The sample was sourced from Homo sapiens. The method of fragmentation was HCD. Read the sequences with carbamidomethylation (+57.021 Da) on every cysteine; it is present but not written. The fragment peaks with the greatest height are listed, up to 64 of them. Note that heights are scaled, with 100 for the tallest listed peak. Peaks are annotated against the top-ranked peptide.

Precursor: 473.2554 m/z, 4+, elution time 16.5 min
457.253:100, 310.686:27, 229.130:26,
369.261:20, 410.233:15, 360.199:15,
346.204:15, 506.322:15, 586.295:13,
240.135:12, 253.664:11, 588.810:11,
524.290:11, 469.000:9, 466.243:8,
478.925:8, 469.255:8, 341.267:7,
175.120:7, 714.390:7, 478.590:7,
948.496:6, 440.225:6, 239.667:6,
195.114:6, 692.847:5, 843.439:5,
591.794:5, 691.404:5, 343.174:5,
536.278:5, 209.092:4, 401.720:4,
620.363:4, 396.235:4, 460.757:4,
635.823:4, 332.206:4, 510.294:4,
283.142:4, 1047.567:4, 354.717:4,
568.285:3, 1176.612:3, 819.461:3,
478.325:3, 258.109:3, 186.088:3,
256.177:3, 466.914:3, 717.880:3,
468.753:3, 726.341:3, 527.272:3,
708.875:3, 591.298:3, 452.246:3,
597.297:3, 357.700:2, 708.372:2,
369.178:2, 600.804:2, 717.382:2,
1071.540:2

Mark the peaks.
y_1: 175.120
NA internal: 186.088
y_4++: 229.130
b_4++: 253.664
b_2: 256.177
QE internal: 258.109
PGQ internal: 283.142
b_5++: 310.686
a_3: 341.267
y_3-NH3: 343.174
b_6++: 346.204
y_6++: 357.700
y_3: 360.199
b_3: 369.261
b_7-NH3++: 401.720
b_7++: 410.233
y_4-NH3: 440.225
y_4: 457.253
b_8-NH3++: 466.243
precursor-H2O++++: 468.753
precursor-NH3++++: 469.000
precursor-NH3++++ iso1: 469.255
a_4: 478.325
b_12+++: 478.590
b_12+++ iso1: 478.925
b_4: 506.322
b_9++: 524.290
y_9-H2O++: 527.272
y_9++: 536.278
y_5-H2O: 568.285
y_5: 586.295
b_10++: 588.810
y_10-H2O++: 591.298
y_10-NH3++: 591.794
b_5: 620.363
y_11++: 635.823
b_6: 691.404
y_12++: 692.847
b_12-H2O++: 708.372
b_12-NH3++: 708.875
y_6: 714.390
b_12++: 717.382
b_12++ iso1: 717.880
b_7: 819.461
y_7: 843.439
b_8: 948.496
b_9: 1047.567
y_9: 1071.540
b_10: 1176.612

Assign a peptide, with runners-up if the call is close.
RVLHNAQEVEKEPGQR 0.99

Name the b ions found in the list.
b2, b3, b4, b5, b6, b7, b8, b9, b10 and b12.